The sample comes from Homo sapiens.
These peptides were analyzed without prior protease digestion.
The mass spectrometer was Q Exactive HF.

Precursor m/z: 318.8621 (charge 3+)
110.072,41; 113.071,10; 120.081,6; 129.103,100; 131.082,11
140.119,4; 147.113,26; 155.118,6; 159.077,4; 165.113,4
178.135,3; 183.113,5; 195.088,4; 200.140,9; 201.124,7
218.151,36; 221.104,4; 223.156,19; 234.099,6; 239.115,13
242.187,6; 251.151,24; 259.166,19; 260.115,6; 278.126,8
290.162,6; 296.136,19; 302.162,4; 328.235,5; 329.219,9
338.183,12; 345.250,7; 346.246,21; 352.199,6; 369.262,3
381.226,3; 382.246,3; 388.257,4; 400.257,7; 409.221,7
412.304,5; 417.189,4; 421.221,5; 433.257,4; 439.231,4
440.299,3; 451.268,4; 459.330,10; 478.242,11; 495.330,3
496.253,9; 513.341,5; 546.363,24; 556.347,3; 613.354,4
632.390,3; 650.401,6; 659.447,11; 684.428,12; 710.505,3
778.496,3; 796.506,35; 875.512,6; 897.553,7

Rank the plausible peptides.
{"GTHLSLKAK": "very high, 99%"}

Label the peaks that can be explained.
129.103 y(1)-H2O | 110.072 immonium H | 218.151 y(2) | 796.506 y(7) | 147.113 y(1) | 546.363 y(5) | 251.151 int. HL | 346.246 y(3) | 223.156 int. HL-CO | 296.136 b(3) | 239.115 int. TH | 338.183 int. HLS | 131.082 a(2) | 659.447 y(6) | 478.242 b(5)-H2O | 459.330 y(4) | 329.219 y(3)-NH3 | 496.253 b(5) | 200.140 y(2)-H2O | 278.126 b(3)-H2O | 897.553 y(8) | 400.257 int. SLKA | 409.221 b(4) | 201.124 y(2)-NH3 | 242.187 int. LK | 352.199 int. THL | 328.235 y(3)-H2O | 165.113 y(3)-NH3(2+) | 439.231 int. THLS | 451.268 int. HLSL | 159.077 b(2) | 221.104 int. TH-H2O | 381.226 a(4) | 778.496 y(7)-H2O

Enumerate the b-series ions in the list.
b2, b3, b4 and b5.

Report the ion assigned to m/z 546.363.
m/z 546.363 corresponds to y(5), i.e. the last 5 residues (SLKAK), charge 1+.